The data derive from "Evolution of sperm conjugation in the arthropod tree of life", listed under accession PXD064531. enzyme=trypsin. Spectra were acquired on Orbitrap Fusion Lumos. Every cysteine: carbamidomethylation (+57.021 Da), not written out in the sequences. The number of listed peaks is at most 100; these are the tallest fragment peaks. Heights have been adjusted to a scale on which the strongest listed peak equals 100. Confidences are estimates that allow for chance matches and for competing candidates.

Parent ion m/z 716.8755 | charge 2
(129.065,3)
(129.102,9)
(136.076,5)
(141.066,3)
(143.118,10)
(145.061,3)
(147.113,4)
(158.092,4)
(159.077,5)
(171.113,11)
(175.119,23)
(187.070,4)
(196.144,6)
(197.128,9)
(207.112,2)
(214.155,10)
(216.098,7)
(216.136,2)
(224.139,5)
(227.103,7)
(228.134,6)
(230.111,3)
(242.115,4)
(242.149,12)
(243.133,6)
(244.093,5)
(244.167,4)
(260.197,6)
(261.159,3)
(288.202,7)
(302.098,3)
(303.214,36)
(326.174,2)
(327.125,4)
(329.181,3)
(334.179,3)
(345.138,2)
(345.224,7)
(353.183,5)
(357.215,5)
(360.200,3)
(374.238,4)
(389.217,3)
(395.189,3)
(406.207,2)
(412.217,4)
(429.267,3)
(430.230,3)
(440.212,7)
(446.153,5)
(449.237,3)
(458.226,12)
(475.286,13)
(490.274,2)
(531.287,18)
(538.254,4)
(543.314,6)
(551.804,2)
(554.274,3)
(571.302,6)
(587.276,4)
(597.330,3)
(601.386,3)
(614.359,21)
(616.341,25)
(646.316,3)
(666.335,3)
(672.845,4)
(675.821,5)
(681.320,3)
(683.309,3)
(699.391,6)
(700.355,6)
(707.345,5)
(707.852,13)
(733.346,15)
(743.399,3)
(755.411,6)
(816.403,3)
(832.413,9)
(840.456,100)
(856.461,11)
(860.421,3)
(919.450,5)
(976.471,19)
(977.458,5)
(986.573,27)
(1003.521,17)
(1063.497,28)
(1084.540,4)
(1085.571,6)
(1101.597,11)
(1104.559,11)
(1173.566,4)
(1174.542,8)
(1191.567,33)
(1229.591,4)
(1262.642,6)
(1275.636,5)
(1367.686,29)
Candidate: GIASTYPEPVDKR
Conf.: very high
Runners-up: none
Mods: none | Formula: C63H101N17O21 | Intensity explained: 35% | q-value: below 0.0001 | Protein: Malic enzyme (g.35329, A0A1B6FNU9) | Stretches of unproven order: G1-I2, P9-D11
Fragment matches:
Y immonium	136.076
a2	143.118
y1-NH3	158.092
b2	171.113
y1	175.119
a3	214.155
b3-H2O	224.139
b3	242.149
y2	303.214
b4	329.181
b5-H2O	412.217
b5	430.230
int. PEPVD	538.254
y5-NH3	597.330
y5	614.359
y6	743.399
y7	840.456
y8	1003.521
y9	1104.559
y11	1262.642